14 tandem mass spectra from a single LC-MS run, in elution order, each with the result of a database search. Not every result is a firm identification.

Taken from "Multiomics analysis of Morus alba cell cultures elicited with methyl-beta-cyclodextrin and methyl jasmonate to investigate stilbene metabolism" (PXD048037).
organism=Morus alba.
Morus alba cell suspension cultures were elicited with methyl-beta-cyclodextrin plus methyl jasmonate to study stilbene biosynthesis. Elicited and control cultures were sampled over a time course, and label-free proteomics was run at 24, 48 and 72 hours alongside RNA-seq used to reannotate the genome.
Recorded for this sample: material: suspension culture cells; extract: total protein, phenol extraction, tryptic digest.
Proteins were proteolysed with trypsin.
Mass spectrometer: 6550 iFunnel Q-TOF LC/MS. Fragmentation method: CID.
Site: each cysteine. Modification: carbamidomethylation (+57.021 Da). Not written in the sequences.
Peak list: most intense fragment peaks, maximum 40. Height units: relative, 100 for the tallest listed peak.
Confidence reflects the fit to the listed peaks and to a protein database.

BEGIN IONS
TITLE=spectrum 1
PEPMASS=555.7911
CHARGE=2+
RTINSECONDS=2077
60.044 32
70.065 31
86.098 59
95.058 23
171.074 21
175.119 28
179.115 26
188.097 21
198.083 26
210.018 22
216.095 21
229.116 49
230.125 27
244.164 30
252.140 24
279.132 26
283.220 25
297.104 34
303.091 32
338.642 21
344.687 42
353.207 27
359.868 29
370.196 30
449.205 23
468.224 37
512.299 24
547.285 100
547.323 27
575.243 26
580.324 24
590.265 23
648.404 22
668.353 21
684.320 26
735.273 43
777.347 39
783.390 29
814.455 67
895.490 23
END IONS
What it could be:
1. NTLNWAVHR: 90%
Molecular formula: C49H75N17O13
Precursor error: -4.8 ppm
Source protein: NADH dehydrogenase [ubiquinone] 1 beta subcomplex subunit 9 (L484_004478, W9R9D4)
Assigned peaks: prec-NH3++ (547.285); L/I immonium (86.098); y1 (175.119); y7 (895.490); b2 (216.095); y5 (668.353)

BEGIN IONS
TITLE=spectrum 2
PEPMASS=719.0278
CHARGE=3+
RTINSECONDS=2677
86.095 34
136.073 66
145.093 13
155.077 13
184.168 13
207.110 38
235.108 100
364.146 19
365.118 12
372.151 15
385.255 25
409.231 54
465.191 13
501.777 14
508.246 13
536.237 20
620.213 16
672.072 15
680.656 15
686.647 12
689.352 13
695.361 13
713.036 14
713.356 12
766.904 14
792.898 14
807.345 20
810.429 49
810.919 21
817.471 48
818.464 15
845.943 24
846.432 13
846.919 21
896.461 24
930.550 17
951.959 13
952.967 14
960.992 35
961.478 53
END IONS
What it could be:
1. AYETASTTAEAELPPTHPIR: 90%
Molecular formula: C94H147N25O33
Precursor error: +1.0 ppm
Source protein: 14-3-3-like protein B (L484_005788, W9S924)
Assigned peaks: b2 (235.108); Y immonium (136.073); y7++ (409.231); y15++ (810.429); y7 (817.471); a2 (207.110); y18++ (960.992); L/I immonium (86.095); y3 (385.255); y17++ (896.461); y16++ (845.943); b8-H2O (807.345); b5 (536.237); b3 (364.146); y8 (930.550); prec-H2O+++ (713.036); y14++ (766.904); b4 (465.191); prec-NH3+++ (713.356)

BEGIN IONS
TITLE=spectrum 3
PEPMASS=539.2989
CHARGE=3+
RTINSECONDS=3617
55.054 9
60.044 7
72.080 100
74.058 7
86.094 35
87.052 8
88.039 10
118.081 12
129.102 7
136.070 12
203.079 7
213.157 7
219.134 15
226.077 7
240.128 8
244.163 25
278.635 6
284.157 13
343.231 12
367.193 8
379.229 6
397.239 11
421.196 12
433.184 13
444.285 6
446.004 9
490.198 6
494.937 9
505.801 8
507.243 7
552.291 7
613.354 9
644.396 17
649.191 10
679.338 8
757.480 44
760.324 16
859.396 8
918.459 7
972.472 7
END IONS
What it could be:
1. VSAAMENGVLTVTVPK: 90%
Molecular formula: C70H122N18O23S
Precursor error: +6.0 ppm
Source protein: SHSP domain-containing protein (L484_006034, W9QP55)
Assigned peaks: V immonium (72.080); y7 (757.480); L/I immonium (86.094); y2 (244.163); y6 (644.396); b8 (760.324); y3 (343.231); b9 (859.396); y10-NH3++ (505.801); internal-VL (213.157); S immonium (60.044); y1-H2O (129.102); b10 (972.472); y4 (444.285)

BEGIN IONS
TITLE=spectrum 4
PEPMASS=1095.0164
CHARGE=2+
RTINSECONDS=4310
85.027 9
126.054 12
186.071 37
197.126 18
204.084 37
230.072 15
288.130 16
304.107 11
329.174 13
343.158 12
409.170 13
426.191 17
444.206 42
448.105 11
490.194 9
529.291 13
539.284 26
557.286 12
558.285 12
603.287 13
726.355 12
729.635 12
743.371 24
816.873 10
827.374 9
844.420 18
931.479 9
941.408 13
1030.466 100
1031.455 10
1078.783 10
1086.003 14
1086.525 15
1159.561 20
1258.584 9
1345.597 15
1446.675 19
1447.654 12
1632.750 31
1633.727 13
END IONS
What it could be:
1. DNLTLWTSDIPEDAEDVQK: 90%
Molecular formula: C94H145N23O37
Precursor error: +0.5 ppm
Source protein: 14-3-3-like protein D (L484_004812, W9RKB8)
Assigned peaks: y9 (1030.466); b4 (444.206); y14 (1632.750); b5-H2O (539.284); b6 (743.371); b10 (1159.561); y13 (1446.675); b7 (844.420); b4-H2O (426.191); y12 (1345.597); prec-H2O++ (1086.003); b5 (557.286); b3 (343.158); b6-NH3 (726.355); y14++ (816.873); y11 (1258.584); internal-WTSD (490.194)

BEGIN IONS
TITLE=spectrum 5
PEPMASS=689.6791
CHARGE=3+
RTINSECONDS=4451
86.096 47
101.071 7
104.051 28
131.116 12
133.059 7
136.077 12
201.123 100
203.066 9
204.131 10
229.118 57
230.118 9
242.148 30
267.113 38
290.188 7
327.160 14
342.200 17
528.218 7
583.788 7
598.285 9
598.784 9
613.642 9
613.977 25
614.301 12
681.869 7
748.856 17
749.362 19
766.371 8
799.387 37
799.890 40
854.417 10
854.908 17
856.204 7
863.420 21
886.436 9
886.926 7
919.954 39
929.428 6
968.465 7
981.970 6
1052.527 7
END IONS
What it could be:
1. DILQTGMIVGGWDKYEGGK: 90%
Molecular formula: C92H143N23O29S
Precursor error: +0.6 ppm
Source protein: Proteasome subunit beta (L484_019878, W9S9W3)
Assigned peaks: a2 (201.123); b2 (229.118); L/I immonium (86.096); y15++ M+1 (799.890); y17++ (919.954); y15++ (799.387); internal-LQ (242.148); M immonium (104.051); y16++ (863.420); b14-NH3++ (749.362); y14++ (748.856); y16-NH3++ (854.908); b3 (342.200); Y immonium (136.077); y16-H2O++ (854.417); y2 (204.131); y11++ M+1 (598.784); y17+++ (613.642); y11++ (598.285); Q immonium (101.071)

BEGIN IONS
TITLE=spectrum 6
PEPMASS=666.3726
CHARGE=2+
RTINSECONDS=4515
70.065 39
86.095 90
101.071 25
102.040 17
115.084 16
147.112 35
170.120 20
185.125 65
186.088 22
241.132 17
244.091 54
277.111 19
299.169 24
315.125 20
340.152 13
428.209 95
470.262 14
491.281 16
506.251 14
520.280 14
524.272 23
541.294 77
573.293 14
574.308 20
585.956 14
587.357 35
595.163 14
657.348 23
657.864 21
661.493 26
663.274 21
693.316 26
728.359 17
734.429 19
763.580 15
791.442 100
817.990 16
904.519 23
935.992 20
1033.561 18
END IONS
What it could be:
1. LANEIGFPVMIK: 99%
Molecular formula: C62H102N14O16S
Precursor error: -0.9 ppm
Source protein: Biotin carboxylase (L484_008219, W9RVM8)
Assigned peaks: y7 (791.442); b4 (428.209); L/I immonium (86.095); b5 (541.294); b2 (185.125); internal-NE (244.091); P immonium (70.065); y5 (587.357); y1 (147.112); b3 (299.169); b5-NH3 (524.272); y8 (904.519); prec-NH3++ (657.864); internal-ANE (315.125); y10++ (574.308); y6 (734.429); y9 (1033.561); b7-NH3 (728.359)

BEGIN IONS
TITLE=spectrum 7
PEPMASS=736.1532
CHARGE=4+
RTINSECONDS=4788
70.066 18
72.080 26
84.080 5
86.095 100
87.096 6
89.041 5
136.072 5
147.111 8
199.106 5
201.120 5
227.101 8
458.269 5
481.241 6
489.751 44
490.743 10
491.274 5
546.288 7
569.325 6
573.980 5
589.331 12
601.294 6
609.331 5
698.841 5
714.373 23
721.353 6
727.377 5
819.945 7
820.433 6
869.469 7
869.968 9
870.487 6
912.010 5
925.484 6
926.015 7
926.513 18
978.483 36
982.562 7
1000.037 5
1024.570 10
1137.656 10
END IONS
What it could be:
1. DKSGNVLPVALKEGETVLLPEYGGTQVK: 90%
Molecular formula: C131H217N33O43
Precursor error: +1.0 ppm
Source protein: Protein groES (L484_010016, W9QG08)
Assigned peaks: L/I immonium (86.095); y9++ (489.751); y9 (978.483); V immonium (72.080); b7 (714.373); P immonium (70.066); y6 (589.331); b17++ M+1 (869.968); y1 (147.111); b2-NH3 (227.101); b19++ (982.562); b17++ (869.469); b16++ (819.945); b18++ (926.015); y10++ (546.288); y9-NH3++ (481.241); b6 (601.294); b10++ (491.274); K-NH3 immonium (84.080); y4-NH3 (458.269)

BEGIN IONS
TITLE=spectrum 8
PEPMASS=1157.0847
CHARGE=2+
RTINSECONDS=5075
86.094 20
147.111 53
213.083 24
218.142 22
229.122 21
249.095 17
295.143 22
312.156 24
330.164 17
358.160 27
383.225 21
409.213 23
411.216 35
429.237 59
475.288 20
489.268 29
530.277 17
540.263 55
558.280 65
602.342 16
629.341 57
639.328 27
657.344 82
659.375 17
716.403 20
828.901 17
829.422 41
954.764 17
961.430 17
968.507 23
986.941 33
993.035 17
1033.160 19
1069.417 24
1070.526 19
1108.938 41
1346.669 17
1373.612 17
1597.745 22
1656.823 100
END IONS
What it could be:
1. ETVVEVPNVSWEDIGGLENVK: 99%
Molecular formula: C102H161N25O36
Precursor error: +0.5 ppm
Assigned peaks: y15 (1656.823); b6 (657.344); b5 (558.280); b4 (429.237); b5-H2O (540.263); y1 (147.111); b4-H2O (411.216); y4 (489.268); b6-H2O (639.328); internal-EDI (358.160); b2-H2O (213.083); b3-H2O (312.156); b14 (1597.745); L/I immonium (86.094); y7 (716.403); b3 (330.164); y15++ (828.901); y6 (659.375); y12 (1346.669); y5 (602.342)

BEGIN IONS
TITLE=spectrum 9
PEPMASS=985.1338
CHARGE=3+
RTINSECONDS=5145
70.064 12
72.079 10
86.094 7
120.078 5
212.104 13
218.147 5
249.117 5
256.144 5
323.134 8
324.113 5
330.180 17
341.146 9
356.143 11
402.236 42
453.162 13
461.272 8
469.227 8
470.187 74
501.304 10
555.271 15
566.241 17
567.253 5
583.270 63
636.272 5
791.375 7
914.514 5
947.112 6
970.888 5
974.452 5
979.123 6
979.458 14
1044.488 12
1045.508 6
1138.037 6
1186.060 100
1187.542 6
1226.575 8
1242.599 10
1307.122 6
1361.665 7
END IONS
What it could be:
1. NPEEIPWGESGADFVVESTGVFTDKDK: 60%
Assigned peaks: y22++ (1186.060); b4 (470.187); b5 (583.270); b5-NH3 (566.241); prec-NH3+++ (979.458); b2 (212.104); b4-NH3 (453.162); y20++ (1044.488); P immonium (70.064); internal-PEE (356.143); V immonium (72.079); y23++ (1242.599); b3 (341.146); y11 (1226.575); internal-PEEI (469.227); b3-H2O (323.134); L/I immonium (86.094); prec-H2O+++ (979.123); y24++ (1307.122); y26+++ (947.112); b3-NH3 (324.113); F immonium (120.078)

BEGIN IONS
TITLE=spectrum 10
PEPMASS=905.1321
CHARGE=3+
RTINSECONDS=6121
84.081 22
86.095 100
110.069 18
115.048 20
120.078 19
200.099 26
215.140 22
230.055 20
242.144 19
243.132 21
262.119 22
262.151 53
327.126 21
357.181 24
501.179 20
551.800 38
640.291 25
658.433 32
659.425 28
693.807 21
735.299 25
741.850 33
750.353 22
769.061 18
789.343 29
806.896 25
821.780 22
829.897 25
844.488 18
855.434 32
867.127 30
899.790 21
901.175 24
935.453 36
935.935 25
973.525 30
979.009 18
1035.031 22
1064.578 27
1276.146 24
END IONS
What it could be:
1. IENTEGLTHFDEILQEADGIILSR: 90%
Molecular formula: C118H189N31O42
Precursor error: +5.1 ppm
Source protein: Pyruvate kinase (L484_016818, W9S4J3)
Assigned peaks: L/I immonium (86.095); y2 (262.151); b16++ (935.453); b13-NH3++ (741.850); y6 (658.433); y9 (973.525); b14++ (806.896); b3 (357.181); a2 (215.140); b13++ (750.353); b12++ (693.807); b2 (243.132); F immonium (120.078); H immonium (110.069); y8 (844.488); y17++ (979.009)

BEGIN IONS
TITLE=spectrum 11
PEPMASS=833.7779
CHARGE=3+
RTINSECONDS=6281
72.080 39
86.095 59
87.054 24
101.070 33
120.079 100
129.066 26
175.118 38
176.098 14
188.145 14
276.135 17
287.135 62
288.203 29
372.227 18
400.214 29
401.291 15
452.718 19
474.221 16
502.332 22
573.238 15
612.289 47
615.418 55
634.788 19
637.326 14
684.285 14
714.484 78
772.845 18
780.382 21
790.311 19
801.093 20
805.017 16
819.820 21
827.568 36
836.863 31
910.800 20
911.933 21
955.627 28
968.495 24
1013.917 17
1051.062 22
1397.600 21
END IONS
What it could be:
1. TGKLPDPASTDNAEFQIVLTIIR: 90%
Molecular formula: C111H183N29O36
Precursor error: -10.5 ppm
Source protein: Adenosylhomocysteinase (L484_026840, W9R5W4)
Assigned peaks: F immonium (120.079); y6 (714.484); L/I immonium (86.095); y5 (615.418); V immonium (72.080); y1 (175.118); y7 (827.568); Q immonium (101.070); y2 (288.203); y8 (955.627); b10 (968.495); N immonium (87.054); y4 (502.332); internal-FQ (276.135); y3 (401.291)

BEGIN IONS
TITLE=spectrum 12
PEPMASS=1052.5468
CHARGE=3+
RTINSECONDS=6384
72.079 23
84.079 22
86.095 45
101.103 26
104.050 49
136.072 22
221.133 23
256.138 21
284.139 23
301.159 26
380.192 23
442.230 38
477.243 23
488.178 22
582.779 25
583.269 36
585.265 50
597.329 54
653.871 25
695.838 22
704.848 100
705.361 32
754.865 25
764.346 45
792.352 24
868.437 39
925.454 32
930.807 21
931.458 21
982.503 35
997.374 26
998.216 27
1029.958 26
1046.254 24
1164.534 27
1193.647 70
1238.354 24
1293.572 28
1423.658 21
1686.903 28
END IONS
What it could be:
1. KGGAYTGEISAEMLVNLDIPWVIIGHSER: 90%
Molecular formula: C141H223N37O43S
Precursor error: +2.0 ppm
Source protein: Triosephosphate isomerase, cytosolic (L484_010743, W9S728)
Assigned peaks: b14++ (704.848); y10 (1193.647); y10++ (597.329); y5 (585.265); M immonium (104.050); b8 (764.346); L/I immonium (86.095); internal-VNLD (442.230); b18++ (925.454); b12 (1164.534); b12++ (582.779); y11++ (653.871); y5-H2O++ (284.139); V immonium (72.079); b5 (477.243); b14-H2O++ (695.838)

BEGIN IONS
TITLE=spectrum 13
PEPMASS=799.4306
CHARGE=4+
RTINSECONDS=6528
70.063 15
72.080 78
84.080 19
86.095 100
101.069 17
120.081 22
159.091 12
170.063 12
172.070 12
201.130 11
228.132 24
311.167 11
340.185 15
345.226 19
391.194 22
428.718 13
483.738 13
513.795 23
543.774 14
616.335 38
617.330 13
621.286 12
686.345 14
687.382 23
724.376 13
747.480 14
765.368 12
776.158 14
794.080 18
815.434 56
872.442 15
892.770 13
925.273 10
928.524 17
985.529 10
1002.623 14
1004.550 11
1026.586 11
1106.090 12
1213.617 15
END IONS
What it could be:
1. LNYPGLDVIGGNVVTISQAQNLIQAGVDGLR: 90%
Molecular formula: C140H232N40O45
Precursor error: -5.1 ppm
Source protein: Inosine-5'-monophosphate dehydrogenase (L484_019247, W9RD41)
Assigned peaks: L/I immonium (86.095); V immonium (72.080); y8 (815.434); y6 (616.335); b2 (228.132); y7 (687.382); b3 (391.194); y3 (345.226); y9 (928.524); Q immonium (101.069); P immonium (70.063); b8 (872.442); b12 (1213.617); internal-GN (172.070); b9 (985.529)

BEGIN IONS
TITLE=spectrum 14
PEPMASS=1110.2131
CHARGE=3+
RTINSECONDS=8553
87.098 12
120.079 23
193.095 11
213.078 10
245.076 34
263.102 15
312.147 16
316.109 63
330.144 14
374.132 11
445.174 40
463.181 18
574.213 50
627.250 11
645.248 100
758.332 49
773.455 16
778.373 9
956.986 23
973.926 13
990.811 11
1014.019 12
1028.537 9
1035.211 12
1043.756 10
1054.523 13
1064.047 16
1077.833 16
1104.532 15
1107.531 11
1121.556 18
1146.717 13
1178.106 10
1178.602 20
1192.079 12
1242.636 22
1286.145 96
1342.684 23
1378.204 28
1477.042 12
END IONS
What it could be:
1. [Gln->pyro-Glu]-QAFDEAISELDTLSEESYKDSTLIMQLLR: 90%
Molecular formula: C145H230N34O53S
Precursor error: +3.2 ppm
Source protein: 14-3-3-like protein B (L484_005788, W9S924)
Assigned peaks: b6 (645.248); y22++ (1286.145); b5 (574.213); b7 (758.332); b4 (445.174); internal-DE (245.076); y24++ (1378.204); y16++ (956.986); y23++ (1342.684); F immonium (120.079); y21++ (1242.636); y20++ M+1 (1178.602); y19++ (1121.556); internal-AFDE (463.181); y18++ (1064.047); prec-NH3+++ (1104.532); internal-FD (263.102); b3 (330.144); y20++ (1178.106)